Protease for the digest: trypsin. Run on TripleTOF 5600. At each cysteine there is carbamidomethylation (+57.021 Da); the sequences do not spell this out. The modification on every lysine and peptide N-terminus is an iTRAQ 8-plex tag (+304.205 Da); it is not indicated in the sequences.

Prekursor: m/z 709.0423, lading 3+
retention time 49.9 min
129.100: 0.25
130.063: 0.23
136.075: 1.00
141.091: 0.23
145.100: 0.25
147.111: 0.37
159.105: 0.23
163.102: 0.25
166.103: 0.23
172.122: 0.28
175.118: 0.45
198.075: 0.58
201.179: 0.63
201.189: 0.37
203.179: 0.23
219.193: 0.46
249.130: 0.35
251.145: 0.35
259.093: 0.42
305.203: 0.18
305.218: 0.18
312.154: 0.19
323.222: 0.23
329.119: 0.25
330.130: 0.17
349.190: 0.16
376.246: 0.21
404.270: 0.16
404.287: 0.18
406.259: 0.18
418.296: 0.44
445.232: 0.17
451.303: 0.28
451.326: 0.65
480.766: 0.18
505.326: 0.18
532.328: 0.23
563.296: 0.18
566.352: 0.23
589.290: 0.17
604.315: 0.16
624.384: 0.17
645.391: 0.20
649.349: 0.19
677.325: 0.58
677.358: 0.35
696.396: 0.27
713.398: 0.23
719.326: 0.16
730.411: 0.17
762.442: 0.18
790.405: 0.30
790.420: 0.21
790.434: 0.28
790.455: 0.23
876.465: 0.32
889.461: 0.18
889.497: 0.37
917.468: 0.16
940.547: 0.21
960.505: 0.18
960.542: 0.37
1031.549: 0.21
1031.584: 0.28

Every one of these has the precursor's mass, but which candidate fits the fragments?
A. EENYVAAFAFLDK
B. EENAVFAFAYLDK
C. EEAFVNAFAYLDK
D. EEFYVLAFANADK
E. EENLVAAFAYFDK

E

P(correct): 0.99
Labelled peaks: 136.08 -> immonium Y | 451.33 -> y1 | 889.50 -> b5 | 960.54 -> b6 | 677.36 -> b3 | 876.47 -> y4 | 1031.58 -> b7 | 696.40 -> y3-NH3 | 566.35 -> y2 | 790.42 -> b4 | 649.35 -> a3 | 406.26 -> a1 | 563.30 -> b2